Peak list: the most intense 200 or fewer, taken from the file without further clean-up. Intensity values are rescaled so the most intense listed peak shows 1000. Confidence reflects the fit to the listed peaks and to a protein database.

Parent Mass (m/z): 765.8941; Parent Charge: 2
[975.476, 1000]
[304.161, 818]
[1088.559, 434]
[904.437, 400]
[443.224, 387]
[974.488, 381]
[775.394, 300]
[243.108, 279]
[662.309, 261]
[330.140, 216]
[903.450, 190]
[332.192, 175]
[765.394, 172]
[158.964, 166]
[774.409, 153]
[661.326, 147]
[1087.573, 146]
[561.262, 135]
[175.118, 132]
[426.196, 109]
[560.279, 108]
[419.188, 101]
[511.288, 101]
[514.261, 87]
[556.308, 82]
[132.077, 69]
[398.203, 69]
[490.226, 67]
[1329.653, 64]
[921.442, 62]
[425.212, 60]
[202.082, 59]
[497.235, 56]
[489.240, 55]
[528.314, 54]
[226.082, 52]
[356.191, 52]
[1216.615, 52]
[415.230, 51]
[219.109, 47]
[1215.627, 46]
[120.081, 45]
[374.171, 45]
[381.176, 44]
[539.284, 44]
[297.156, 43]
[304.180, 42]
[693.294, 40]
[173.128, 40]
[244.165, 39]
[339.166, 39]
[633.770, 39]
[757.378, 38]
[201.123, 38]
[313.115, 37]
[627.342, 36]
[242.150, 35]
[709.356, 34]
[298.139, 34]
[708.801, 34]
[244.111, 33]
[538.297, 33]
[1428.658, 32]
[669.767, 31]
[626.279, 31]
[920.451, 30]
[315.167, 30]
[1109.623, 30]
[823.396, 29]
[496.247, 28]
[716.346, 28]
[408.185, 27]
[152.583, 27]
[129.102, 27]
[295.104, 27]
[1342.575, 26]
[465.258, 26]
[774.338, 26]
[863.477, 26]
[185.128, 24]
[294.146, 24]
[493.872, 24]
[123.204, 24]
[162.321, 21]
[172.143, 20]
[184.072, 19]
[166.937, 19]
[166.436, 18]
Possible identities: {"ISNQLAELTAAN(deam)ER": "confident, 99%"}
Modified residues: deamidation on N12
Theoretical neutral mass: 1529.7686 Da
Backbone bonds with an ion: 13 of 13
Measured neutral mass: 1529.774 Da
Order taken from the database: none
Annotated peaks:
175.118	y1
304.161	y2
419.188	y3
490.226	y4
561.262	y5
662.309	y6
775.394	y7
904.437	y8
975.476	y9
1088.559	y10
1216.615	y11
709.356	y13++
201.123	b2
315.167	b3
443.224	b4
556.308	b5
627.342	b6
297.156	b3-H2O
298.139	b3-NH3
425.212	b4-H2O
426.196	b4-NH3
538.297	b5-H2O
539.284	b5-NH3
173.128	a2
415.230	a4
528.314	a5
757.378	precursor-NH3++
184.072	internal-SN-H2O
185.128	internal-LA
202.082	internal-SN
242.150	internal-QL
243.108	internal-NQ
330.140	internal-SNQ
356.191	internal-NQL
244.111	internal-NQ isotope

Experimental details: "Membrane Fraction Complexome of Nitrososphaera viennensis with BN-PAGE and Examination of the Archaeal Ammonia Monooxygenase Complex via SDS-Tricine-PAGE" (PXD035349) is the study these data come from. The specimen is from Nitrososphaera viennensis EN76. The sample: strain: EN76; material: membrane fraction; medium: freshwater medium with ammonium chloride and pyruvate; setting: continuous bioreactor culture; extract: n-dodecyl-beta-D-maltoside solubilised membrane proteins, gel bands. The protease here was trypsin. Instrument = Q Exactive HF. Charge deconvolution was applied to those fragments whose charge was readable.